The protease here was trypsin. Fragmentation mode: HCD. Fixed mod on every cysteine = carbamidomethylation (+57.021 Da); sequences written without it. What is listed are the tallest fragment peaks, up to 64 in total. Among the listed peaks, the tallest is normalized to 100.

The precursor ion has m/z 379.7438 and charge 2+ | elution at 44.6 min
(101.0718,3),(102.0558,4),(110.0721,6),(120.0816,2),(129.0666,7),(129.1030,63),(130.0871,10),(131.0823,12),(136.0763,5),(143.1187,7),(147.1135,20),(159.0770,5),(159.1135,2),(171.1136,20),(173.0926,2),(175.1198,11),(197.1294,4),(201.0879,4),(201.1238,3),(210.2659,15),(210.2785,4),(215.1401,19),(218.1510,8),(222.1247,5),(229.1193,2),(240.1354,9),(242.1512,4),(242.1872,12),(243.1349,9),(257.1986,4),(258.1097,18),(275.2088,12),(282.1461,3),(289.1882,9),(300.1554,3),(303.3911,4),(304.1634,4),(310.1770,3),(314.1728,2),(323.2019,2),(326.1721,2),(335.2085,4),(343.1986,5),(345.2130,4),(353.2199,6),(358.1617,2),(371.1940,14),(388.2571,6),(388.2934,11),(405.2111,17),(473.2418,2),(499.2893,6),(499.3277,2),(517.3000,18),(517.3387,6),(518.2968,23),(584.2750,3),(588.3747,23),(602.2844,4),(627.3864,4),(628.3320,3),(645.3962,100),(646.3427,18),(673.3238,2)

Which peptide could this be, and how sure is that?
#1 LGAELKK	confident, 99%

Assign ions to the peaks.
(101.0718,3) [unassigned],(102.0558,4) [imm(E)],(110.0721,6) [unassigned],(120.0816,2) [unassigned],(129.0666,7) [unassigned],(129.1030,63) [y1-H2O+],(130.0871,10) [y1-NH3+],(131.0823,12) [unassigned],(136.0763,5) [unassigned],(143.1187,7) [a2+],(147.1135,20) [y1+],(159.0770,5) [unassigned],(159.1135,2) [unassigned],(171.1136,20) [b2+],(173.0926,2) [unassigned],(175.1198,11) [unassigned],(197.1294,4) [unassigned],(201.0879,4) [unassigned],(201.1238,3) [unassigned],(210.2659,15) [unassigned],(210.2785,4) [unassigned],(215.1401,19) [unassigned],(218.1510,8) [unassigned],(222.1247,5) [unassigned],(229.1193,2) [unassigned],(240.1354,9) [unassigned],(242.1512,4) [b3+],(242.1872,12) [unassigned],(243.1349,9) [unassigned],(257.1986,4) [y2-H2O+],(258.1097,18) [int(GAE)],(275.2088,12) [y2+],(282.1461,3) [unassigned],(289.1882,9) [unassigned],(300.1554,3) [unassigned],(303.3911,4) [unassigned],(304.1634,4) [unassigned],(310.1770,3) [unassigned],(314.1728,2) [int(AEL)],(323.2019,2) [y6++],(326.1721,2) [unassigned],(335.2085,4) [unassigned],(343.1986,5) [a4+],(345.2130,4) [unassigned],(353.2199,6) [unassigned],(358.1617,2) [unassigned],(371.1940,14) [b4+],(388.2571,6) [unassigned],(388.2934,11) [y3+],(405.2111,17) [unassigned],(473.2418,2) [unassigned],(499.2893,6) [unassigned],(499.3277,2) [y4-H2O+],(517.3000,18) [unassigned],(517.3387,6) [y4+],(518.2968,23) [unassigned],(584.2750,3) [unassigned],(588.3747,23) [y5+],(602.2844,4) [unassigned],(627.3864,4) [y6-H2O+],(628.3320,3) [unassigned],(645.3962,100) [y6+],(646.3427,18) [unassigned],(673.3238,2) [unassigned]

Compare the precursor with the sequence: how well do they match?
We calculate m/z 379.7422, so the error is +4.3 ppm.

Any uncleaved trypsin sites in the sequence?
The enzyme failed to cut after K6, giving a count of 1.

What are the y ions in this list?
y1, y2, y3, y4, y5 and y6.

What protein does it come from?
Adenylate kinase 2 (Ak2, Q9U915), residues 63 to 69.